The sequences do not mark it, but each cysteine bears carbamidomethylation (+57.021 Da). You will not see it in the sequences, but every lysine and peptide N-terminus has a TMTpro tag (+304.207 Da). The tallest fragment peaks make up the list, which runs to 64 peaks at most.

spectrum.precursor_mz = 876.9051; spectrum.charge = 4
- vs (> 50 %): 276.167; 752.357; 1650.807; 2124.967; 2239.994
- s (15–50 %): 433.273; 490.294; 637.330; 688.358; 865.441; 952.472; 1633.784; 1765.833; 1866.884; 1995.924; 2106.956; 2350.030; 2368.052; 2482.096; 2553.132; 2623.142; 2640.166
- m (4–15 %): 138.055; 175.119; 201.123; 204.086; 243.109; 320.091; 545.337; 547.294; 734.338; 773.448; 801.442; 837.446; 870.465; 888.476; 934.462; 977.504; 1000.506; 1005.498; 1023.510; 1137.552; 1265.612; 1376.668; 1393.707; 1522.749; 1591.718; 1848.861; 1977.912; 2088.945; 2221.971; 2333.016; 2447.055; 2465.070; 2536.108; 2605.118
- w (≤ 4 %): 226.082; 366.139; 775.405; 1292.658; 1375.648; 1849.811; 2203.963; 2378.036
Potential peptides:
1) QGM(ox)DLSANQDEETDQETFQLEIDRDTR 99%
Modifications: oxidation on M3
Formula: C136[13C]7H227N39[15N]2O59S
Intensity explained: 91%
Protein's organism: Rattus norvegicus
Observed mass: 3503.591 Da
Residues the ladder does not order: F18-E21, I22-D23, R24-D25
Peak identities: 752.357 (b4), 2239.994 (y18), 276.167 (y2), 2124.967 (y17), 1650.807 (y13), 1866.884 (y15), 1995.924 (y16), 2482.096 (y20), 2350.030 (y19-H2O), 2640.166 (y22), 688.358 (y11-H2O²⁺), 952.472 (b6), 865.441 (b5), 2106.956 (y17-H2O), 637.330 (b3), 1765.833 (y14), 433.273 (b1), 2623.142 (y22-NH3), 490.294 (b2), 2553.132 (y21), 2368.052 (y19), 1633.784 (y13-NH3), 2465.070 (y20-NH3), 2221.971 (y18-H2O), 547.294 (y4), 1977.912 (y16-H2O), 1393.707 (y11), 1023.510 (b7), 2536.108 (y21-NH3), 888.476 (b6-CH4SO), 934.462 (b6-H2O), 801.442 (b5-CH4SO), 1522.749 (y12), 320.091 (int GM(ox)D), 1137.552 (b8), 1005.498 (b7-H2O), 1376.668 (y11-NH3), 175.119 (y1), 1265.612 (b9), 837.446 (a5), 201.123 (int LS), 1000.506 (y8-NH3), 1848.861 (y15-H2O), 243.109 (int NQ), 775.405 (y6), 1292.658 (y10)

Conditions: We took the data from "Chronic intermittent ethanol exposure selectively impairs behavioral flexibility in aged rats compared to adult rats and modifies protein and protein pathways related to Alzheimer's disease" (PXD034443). Sample organism: Rattus norvegicus. Recorded for this sample: material: hippocampus; time: aged (70 weeks old at start); tmt mix: ethanol gavage and water gavage rats; fraction: 24. Digestion protease: trypsin. MS instrument: Q Exactive HF.